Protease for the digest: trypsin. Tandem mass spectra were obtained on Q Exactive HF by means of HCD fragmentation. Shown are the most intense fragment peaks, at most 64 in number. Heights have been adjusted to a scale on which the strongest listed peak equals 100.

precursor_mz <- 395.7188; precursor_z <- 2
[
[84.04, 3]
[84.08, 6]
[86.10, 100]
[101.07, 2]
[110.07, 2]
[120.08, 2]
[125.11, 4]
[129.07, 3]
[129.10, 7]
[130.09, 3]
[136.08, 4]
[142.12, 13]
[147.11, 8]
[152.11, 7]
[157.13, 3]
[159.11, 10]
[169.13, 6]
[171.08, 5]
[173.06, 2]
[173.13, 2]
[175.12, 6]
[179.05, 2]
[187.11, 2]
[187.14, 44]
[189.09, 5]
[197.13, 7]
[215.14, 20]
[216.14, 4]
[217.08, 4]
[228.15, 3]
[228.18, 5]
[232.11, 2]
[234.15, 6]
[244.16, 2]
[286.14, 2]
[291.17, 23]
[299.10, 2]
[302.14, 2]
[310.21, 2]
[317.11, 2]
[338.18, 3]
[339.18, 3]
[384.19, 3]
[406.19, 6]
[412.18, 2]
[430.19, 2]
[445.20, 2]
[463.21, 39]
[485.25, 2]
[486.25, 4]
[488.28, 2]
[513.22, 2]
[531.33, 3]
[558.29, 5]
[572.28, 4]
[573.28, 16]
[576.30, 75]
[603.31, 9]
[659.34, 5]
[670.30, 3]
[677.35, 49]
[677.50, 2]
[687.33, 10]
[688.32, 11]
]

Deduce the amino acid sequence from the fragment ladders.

Given a precursor m/z of 395.7188 and a charge of 2+, the neutral mass equals 789.423 Da.

Stepping through the y ions from the C-terminus, beginning from water plus a proton (19.018):
y1 147.11: +128.09 = K
y2 234.15: +87.04 = S
y3 291.17: +57.02 = G
y4 406.19: +115.02 = D
y5 463.21: +57.02 = G
y6 576.30: +113.09 = L/I
y7 677.35: +101.05 = T
Last y ion to whole peptide (MH+): 113.08 = L/I

The peptide that matches is LTLGDGSK, with a calculated mass of 789.423 Da. The ladders do not distinguish L from I.

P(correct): 99%
Labelled peaks: 84.08 = immonium K-NH3 | 86.10 = immonium L/I | 129.10 = y(1)-H2O | 130.09 = y(1)-NH3 | 147.11 = y(1) | 173.06 = int GD | 187.14 = a(2) | 197.13 = b(2)-H2O | 215.14 = b(2) | 232.11 = y(5)^2+ | 234.15 = y(2) | 286.14 = int LGD | 291.17 = y(3) | 310.21 = b(3)-H2O | 317.11 = int GDGS | 406.19 = y(4) | 445.20 = y(5)-H2O | 463.21 = y(5) | 558.29 = y(6)-H2O | 576.30 = y(6) | 659.34 = y(7)-H2O | 677.35 = y(7)